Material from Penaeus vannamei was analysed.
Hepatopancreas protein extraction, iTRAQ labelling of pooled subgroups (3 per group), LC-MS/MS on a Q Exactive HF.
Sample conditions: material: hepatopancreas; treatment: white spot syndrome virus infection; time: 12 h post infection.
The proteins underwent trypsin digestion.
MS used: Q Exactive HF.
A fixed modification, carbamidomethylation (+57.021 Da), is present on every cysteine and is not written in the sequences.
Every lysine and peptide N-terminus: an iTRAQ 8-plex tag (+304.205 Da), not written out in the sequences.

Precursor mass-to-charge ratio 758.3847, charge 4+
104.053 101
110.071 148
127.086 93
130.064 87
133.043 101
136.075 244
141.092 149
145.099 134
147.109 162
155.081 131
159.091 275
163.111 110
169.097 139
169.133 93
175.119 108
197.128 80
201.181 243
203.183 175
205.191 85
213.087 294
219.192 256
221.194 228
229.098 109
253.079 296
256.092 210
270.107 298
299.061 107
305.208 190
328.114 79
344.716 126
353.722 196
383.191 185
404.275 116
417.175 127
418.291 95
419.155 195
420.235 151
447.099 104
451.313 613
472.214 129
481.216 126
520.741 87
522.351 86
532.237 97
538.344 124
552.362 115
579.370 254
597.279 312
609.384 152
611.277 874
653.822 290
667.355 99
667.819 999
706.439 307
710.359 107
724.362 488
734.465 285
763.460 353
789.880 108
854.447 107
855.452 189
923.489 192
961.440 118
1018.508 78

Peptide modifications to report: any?
No, there is none to report.

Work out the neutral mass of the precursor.
By the relation M = (m/z − 1.00728) × 4, M is 3029.510 Da.

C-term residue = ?
K, lysine.

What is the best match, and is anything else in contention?
DMHGESPYLIMFGPDICGPGTK, probability 99%

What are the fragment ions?
104.053 (imm. M), 110.071 (imm. H), 127.086 (int. GP-CO), 133.043 (imm. C(cam)), 136.075 (imm. Y), 155.081 (int. GP), 213.087 (int. PD), 270.107 (int. GPD), 344.716 (y4-H2O 2+), 353.722 (y4 2+), 383.191 (int. GPDI), 417.175 (int. FGPD), 420.235 (b1), 451.313 (y1), 472.214 (b6-H2O 2+), 481.216 (b6 2+), 520.741 (b7-H2O 2+), 552.362 (y2), 609.384 (y3), 611.277 (b8 2+), 667.819 (b9 2+), 706.439 (y4), 724.362 (b10 2+), 763.460 (y5), 789.880 (b11 2+), 923.489 (y6), 961.440 (b6)